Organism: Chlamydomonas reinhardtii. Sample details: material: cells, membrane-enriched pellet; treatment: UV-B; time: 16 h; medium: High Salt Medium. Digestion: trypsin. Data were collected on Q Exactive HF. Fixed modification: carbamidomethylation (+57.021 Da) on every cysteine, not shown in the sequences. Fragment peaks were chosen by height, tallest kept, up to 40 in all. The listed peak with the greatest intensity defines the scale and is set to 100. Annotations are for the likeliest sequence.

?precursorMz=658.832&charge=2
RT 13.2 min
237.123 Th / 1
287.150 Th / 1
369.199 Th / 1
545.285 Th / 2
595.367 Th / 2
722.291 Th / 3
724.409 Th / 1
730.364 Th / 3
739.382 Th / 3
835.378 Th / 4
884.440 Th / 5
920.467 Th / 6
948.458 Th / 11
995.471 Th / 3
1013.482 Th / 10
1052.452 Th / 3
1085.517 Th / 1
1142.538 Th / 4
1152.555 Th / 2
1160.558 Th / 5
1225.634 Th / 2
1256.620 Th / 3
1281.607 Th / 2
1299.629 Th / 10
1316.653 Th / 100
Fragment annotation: [(369.199, "y3 +HGR"), (595.367, "y5 +LI"), (724.409, "y6 +E"), (884.440, "y7 +C"), (1013.482, "y8 +E"), (722.291, "b5"), (835.378, "b6 +L"), (948.458, "b7 +I"), (1085.517, "b8 +H"), (1142.538, "b9 +G"), (995.471, "y8-H2O"), (1152.555, "y9-NH3"), (287.150, "b2-NH3"), (920.467, "a7"), (1316.653, "precursor")]
Peptide call: FRECELIHGR (confidence 0.99)
Mods: only the fixed ones; Elemental formula: C56H89N19O16S; Calculated mass: 1315.6455 Da; Share of listed intensity explained: 83%; Bond coverage: 8 of 9; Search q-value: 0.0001; Taxon: Chlamydomonas reinhardtii; Measured neutral mass: 1315.649 Da; Residues the ladder does not order: F1-R2